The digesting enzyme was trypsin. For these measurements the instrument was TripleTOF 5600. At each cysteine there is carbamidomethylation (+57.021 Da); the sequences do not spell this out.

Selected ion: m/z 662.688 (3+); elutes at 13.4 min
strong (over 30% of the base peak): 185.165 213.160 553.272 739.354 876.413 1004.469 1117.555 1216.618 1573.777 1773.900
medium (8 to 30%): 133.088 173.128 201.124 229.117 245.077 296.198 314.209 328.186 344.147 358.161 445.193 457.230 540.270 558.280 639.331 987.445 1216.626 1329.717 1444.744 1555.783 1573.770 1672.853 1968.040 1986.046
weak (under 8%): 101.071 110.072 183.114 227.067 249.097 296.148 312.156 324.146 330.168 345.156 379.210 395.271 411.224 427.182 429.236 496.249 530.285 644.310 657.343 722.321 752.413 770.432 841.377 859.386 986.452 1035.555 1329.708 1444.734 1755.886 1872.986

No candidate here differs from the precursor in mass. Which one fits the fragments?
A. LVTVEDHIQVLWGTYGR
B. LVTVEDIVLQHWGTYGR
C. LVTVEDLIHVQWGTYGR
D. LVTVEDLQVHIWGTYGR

Choice B (LVTVEDIVLQHWGTYGR). b and y ions matched in the spectrum: 13 for A, 16 for B, 14 for C and 14 for D.

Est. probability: 99%
Interpreted peaks: 496.25 y4, 553.27 y5, 739.35 y6, 876.41 y7, 1004.47 y8, 1117.56 y9, 1216.63 y10, 1329.71 y11, 1444.73 y12, 1573.78 y13, 1672.85 y14, 1773.90 y15, 213.16 b2, 314.21 b3, 657.34 b6, 770.43 b7, 722.32 y6-NH3, 859.39 y7-NH3, 986.45 y8-H2O, 987.45 y8-NH3, 1555.78 y13-H2O, 1755.89 y15-H2O, 296.20 b3-H2O, 395.27 b4-H2O, 639.33 b6-H2O, 752.41 b7-H2O, 185.17 a2, 1986.05 precursor, 173.13 int VT-CO, 183.11 int VT-H2O, 201.12 int VT, 227.07 int ED-H2O, 229.12 int VE, 245.08 int ED, 312.16 int TVE-H2O, 324.15 int HW, 328.19 int DIV, 330.17 int TVE, 344.15 int VED, 345.16 int WGT, 358.16 int EDI, 379.21 int LQH, 429.24 int VTVE, 445.19 int TVED, 457.23 int VEDI, 101.07 Q immonium, 110.07 H immonium